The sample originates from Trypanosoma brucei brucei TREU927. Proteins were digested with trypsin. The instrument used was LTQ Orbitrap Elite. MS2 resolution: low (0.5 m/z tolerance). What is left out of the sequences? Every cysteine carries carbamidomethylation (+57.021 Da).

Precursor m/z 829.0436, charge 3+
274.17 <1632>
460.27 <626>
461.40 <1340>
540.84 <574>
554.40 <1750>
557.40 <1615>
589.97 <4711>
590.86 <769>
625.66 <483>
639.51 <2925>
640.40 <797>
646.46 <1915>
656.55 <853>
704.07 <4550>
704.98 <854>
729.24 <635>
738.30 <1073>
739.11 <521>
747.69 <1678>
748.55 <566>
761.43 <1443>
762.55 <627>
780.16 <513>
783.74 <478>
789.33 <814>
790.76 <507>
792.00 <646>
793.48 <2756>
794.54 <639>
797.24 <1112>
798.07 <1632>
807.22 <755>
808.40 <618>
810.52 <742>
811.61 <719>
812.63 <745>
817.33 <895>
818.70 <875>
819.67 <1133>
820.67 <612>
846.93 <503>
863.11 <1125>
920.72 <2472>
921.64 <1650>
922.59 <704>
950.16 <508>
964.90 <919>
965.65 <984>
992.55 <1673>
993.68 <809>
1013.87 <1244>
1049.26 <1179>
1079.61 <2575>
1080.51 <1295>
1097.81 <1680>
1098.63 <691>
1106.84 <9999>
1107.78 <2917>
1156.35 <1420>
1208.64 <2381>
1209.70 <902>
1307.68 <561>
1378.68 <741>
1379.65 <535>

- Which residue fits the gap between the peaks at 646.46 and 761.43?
  That is a gap of 114.97, so it matches aspartate (D) (residue mass 115.03).

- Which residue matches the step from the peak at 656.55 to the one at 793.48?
  The residue matching the gap of 136.93 is histidine (H), residue mass 137.06.

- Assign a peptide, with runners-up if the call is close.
    LGDRDVHQWAVESCADGEADVR | 99%

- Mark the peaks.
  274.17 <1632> y2
460.27 <626> y4
461.40 <1340> b8(2+)
540.84 <574> unassigned
554.40 <1750> b9(2+)
557.40 <1615> b5
589.97 <4711> b10(2+)
590.86 <769> unassigned
625.66 <483> unassigned
639.51 <2925> b11(2+) or b6-NH3
640.40 <797> unassigned
646.46 <1915> y6
656.55 <853> b6
704.07 <4550> b12(2+)
704.98 <854> unassigned
729.24 <635> unassigned
738.30 <1073> b20(3+) or b13-H2O(2+)
739.11 <521> unassigned
747.69 <1678> b13(2+)
748.55 <566> unassigned
761.43 <1443> y7
762.55 <627> y7 isotope
780.16 <513> unassigned
783.74 <478> unassigned
789.33 <814> unassigned
790.76 <507> unassigned
792.00 <646> unassigned
793.48 <2756> b7
794.54 <639> b7 isotope
797.24 <1112> unassigned
798.07 <1632> unassigned
807.22 <755> unassigned
808.40 <618> unassigned
810.52 <742> unassigned
811.61 <719> unassigned
812.63 <745> unassigned
817.33 <895> unassigned
818.70 <875> b14-H2O(2+)
819.67 <1133> unassigned
820.67 <612> unassigned
846.93 <503> y15(2+)
863.11 <1125> b15(2+)
920.72 <2472> b16(2+)
921.64 <1650> unassigned
922.59 <704> unassigned
950.16 <508> unassigned
964.90 <919> y17(2+)
965.65 <984> unassigned
992.55 <1673> y9
993.68 <809> y9 isotope
1013.87 <1244> b18(2+) or y18-H2O(2+)
1049.26 <1179> b19(2+)
1079.61 <2575> y10
1080.51 <1295> y10 isotope
1097.81 <1680> b20-H2O(2+)
1098.63 <691> unassigned
1106.84 <9999> b20(2+)
1107.78 <2917> unassigned
1156.35 <1420> b21(2+)
1208.64 <2381> y11
1209.70 <902> y11 isotope
1307.68 <561> y12
1378.68 <741> y13
1379.65 <535> y13 isotope

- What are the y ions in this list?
  y2, y4, y6, y7, y9, y10, y11, y12, y13, y15 and y17.

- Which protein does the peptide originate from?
  Uncharacterized protein (Tb08.5H5.480, Q57UJ2), residues 1074 to 1095.